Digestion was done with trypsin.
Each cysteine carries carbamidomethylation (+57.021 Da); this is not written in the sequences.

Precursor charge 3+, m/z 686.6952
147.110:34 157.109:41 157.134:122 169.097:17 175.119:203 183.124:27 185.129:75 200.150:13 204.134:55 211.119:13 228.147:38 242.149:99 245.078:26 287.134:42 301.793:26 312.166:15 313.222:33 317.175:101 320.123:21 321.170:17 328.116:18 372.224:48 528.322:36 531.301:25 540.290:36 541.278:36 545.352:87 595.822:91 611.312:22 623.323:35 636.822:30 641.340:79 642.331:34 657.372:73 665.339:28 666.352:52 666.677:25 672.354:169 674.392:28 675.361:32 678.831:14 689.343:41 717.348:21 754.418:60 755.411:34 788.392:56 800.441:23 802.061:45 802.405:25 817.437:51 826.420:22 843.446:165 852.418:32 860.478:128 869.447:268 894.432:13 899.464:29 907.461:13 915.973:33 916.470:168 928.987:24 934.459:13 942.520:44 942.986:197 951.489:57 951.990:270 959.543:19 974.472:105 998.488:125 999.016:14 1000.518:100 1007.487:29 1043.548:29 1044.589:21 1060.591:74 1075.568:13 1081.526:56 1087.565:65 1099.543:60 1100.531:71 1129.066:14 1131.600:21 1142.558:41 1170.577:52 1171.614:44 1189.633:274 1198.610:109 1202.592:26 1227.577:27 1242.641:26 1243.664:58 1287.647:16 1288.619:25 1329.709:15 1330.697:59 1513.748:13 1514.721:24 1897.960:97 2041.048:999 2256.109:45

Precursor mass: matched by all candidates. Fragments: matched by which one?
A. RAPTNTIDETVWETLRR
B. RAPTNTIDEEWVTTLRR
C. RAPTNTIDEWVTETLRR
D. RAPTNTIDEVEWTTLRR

Final answer: A, RAPTNTIDETVWETLRR. b and y ion matches: 19 for A, 14 for B, 16 for C and 14 for D.

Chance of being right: 99%
Fragment ions:
ion	m/z
y9	1189.633
b8	869.447
y1	175.119
y16-NH3 2+	942.986
y6-NH3	843.446
y6	860.478
b9	998.488
b11	1198.610
y4	545.352
b6	641.340
y8	1060.591
y5-NH3	657.372
b7	754.418
b10	1099.543
y16 2+	951.489
b10-H2O	1081.526
y9-H2O	1171.614
y7-NH3	942.520
y1-H2O	157.109
b2	228.147
b5	540.290
y4-NH3	528.322
b6-H2O	623.323
y15 2+	915.973
b8-NH3	852.418
y5	674.392
y7	959.543
b6 2+	321.170
y10-NH3	1287.647
b6-H2O 2+	312.166
b2-NH3	211.119
a2	200.150
y15-NH3 2+	907.461
b13	1513.748